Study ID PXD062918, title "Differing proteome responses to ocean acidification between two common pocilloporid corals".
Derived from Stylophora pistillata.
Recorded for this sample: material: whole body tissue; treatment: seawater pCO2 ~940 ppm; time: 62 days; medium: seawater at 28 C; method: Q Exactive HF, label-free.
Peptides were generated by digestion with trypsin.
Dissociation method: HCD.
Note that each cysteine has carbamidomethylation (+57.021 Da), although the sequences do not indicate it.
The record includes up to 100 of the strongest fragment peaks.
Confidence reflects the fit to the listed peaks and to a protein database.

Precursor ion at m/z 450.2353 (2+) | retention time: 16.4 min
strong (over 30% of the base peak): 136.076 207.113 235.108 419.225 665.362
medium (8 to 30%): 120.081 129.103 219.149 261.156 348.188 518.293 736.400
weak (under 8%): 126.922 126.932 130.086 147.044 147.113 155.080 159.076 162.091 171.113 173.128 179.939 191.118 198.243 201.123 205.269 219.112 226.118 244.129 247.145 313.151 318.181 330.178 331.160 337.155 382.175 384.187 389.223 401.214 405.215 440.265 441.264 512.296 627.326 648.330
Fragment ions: {"imm Y": 136.076, "a2": 207.113, "y6": 665.362, "y4": 419.225, "b2": 235.108, "imm F": 120.081, "y5": 518.293, "y7": 736.400, "y3": 348.188, "y1-H2O": 129.103, "internal FV-CO": 219.149, "y2": 261.156, "internal FV": 247.145, "y1": 147.113, "b3": 382.175, "internal AFV": 318.181, "y2-NH3": 244.129, "internal AF": 219.112, "internal AS": 159.076, "y6-NH3": 648.330, "y4-H2O": 401.214, "y1-NH3": 130.086, "internal FVAS": 405.215, "internal AF-CO": 191.118, "internal VA": 171.113, "y3-NH3": 331.160, "y3-H2O": 330.178}
Peptide matches:
  YAFVASNK: confident, 99%
Monoisotopic mass: 898.4549 Da
Precursor mass error: +1.3 ppm
Share of listed intensity explained: 92%
Bonds covered: 7 of 7
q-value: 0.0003
Protein match: Fascin (FSCN1, A0A2B4RKU0)
Location: 179-186
Neutral mass: 898.456 Da
Order not fixed by the main ion series: none